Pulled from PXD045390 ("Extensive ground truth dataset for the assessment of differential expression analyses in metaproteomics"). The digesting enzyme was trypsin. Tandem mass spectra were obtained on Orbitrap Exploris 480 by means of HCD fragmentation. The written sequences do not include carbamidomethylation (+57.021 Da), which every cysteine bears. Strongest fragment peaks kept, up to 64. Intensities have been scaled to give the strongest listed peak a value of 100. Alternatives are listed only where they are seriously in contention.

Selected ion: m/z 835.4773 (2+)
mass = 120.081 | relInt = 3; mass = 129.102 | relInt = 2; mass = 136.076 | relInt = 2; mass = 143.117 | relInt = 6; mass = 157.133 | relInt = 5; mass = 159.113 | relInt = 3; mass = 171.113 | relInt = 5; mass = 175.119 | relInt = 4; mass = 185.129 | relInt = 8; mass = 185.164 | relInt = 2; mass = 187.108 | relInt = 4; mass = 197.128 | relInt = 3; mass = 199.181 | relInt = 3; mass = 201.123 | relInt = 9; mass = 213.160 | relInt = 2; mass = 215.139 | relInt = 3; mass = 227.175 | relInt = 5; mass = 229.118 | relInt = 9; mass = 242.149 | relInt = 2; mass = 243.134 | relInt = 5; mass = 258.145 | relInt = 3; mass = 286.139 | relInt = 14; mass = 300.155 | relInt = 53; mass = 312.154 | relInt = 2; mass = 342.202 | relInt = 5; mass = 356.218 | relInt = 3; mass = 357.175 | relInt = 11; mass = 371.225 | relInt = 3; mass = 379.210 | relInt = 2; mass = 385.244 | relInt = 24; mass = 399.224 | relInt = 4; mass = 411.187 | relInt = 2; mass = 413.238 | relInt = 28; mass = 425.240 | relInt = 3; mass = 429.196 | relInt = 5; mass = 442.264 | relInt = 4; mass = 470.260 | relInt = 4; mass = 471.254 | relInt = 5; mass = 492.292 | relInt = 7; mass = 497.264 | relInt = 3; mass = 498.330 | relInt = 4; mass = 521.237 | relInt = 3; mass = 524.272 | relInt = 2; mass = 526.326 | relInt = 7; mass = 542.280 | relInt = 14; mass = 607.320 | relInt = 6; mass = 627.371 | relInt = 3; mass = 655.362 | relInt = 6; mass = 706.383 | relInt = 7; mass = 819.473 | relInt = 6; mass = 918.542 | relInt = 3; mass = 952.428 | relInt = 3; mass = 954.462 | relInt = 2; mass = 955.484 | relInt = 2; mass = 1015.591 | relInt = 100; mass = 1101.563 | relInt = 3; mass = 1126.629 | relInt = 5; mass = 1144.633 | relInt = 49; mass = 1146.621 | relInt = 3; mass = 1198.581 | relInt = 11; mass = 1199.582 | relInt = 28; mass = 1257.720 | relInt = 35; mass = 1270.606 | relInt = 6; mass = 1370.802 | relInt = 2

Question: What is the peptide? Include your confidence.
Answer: LADIIEPVLVDLGFR (confidence 0.99)

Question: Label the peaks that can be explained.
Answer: 1015.591 -> y9; 300.155 -> b3; 1144.633 -> y10; 1257.720 -> y11; 413.238 -> b4; 385.244 -> a4; 229.118 -> int DI; 201.123 -> int DI-CO; 185.129 -> b2; 492.292 -> y4; 526.326 -> b5; 706.383 -> y6; 819.473 -> y7; 655.362 -> b6; 607.320 -> y5; 157.133 -> a2; 243.134 -> int IE; 342.202 -> int DII; 227.175 -> int II; 1126.629 -> y10-H2O; 498.330 -> a5; 175.119 -> y1; 199.181 -> int II-CO; 918.542 -> y8; 120.081 -> imm. F; 627.371 -> a6; 197.128 -> int PV; 356.218 -> int IIE; 215.139 -> int IE-CO; 185.164 -> int VL-CO; 379.210 -> y3; 213.160 -> int VL; 1370.802 -> y12
Probable co-eluting peptide: GIDLAPFFELMADTK/2 at m/z 834.42, with 171.113 -> b2; 286.139 -> b3; 399.224 -> b4; 470.260 -> b5; 954.462 -> y8; 1198.581 -> y10